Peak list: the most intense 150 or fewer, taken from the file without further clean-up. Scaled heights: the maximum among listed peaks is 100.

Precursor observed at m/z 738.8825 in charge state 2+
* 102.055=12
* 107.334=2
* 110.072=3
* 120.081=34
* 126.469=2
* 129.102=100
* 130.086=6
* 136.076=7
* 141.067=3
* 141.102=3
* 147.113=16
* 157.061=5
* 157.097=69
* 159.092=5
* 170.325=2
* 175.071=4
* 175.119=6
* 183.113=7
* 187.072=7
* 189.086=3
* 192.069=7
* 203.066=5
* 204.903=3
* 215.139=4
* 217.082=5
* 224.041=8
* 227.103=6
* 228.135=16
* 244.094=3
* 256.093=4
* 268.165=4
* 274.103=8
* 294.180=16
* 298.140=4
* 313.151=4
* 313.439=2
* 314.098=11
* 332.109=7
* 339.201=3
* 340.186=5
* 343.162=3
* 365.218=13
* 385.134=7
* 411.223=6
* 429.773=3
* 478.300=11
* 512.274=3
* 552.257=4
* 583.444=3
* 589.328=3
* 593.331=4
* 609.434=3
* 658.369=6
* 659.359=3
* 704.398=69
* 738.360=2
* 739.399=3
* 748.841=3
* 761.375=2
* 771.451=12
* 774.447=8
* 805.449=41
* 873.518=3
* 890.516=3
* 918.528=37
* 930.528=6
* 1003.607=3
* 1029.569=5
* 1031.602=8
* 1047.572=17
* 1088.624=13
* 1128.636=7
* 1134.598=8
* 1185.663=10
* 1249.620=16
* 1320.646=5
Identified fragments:
102.055	imm. E
120.081	imm. F
129.102	a2
130.086	y1-NH3
147.113	y1
157.097	b2
175.071	internal N[+0.9840]S-CO
187.072	internal AN[+0.9840]
189.086	internal SE-CO
203.066	internal N[+0.9840]S
215.139	internal LT
217.082	internal SE
227.103	internal PE
228.135	b3
256.093	internal AN[+0.9840]S-H2O
274.103	internal AN[+0.9840]S
294.180	y2
314.098	internal N[+0.9840]SE-H2O
332.109	internal N[+0.9840]SE
340.186	internal PEL
343.162	b4
365.218	y3
411.223	internal PELA
478.300	y4
589.328	y5-H2O
704.398	y6
805.449	y7
918.528	y8
1029.569	y9-H2O
1047.572	y9
1134.598	y10
1249.620	y11
1320.646	y12
Suggested sequence: GVAN[+0.9840]SELTPELAFK
Confidence: 0.99
Mods: deamidation on N4 | Molecular formula: C66H105N15O23 | Precursor error: -0.2 ppm | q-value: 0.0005 | Order taken from the database: G1-V2, P9-E10

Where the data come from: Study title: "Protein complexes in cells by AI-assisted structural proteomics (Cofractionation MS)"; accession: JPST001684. This sample is of Bacillus subtilis subsp. subtilis str. 168 origin. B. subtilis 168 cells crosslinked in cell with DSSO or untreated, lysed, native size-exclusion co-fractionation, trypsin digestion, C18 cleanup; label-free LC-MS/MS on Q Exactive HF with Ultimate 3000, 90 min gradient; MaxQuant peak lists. The sample: strain: 168. Enzyme: trypsin.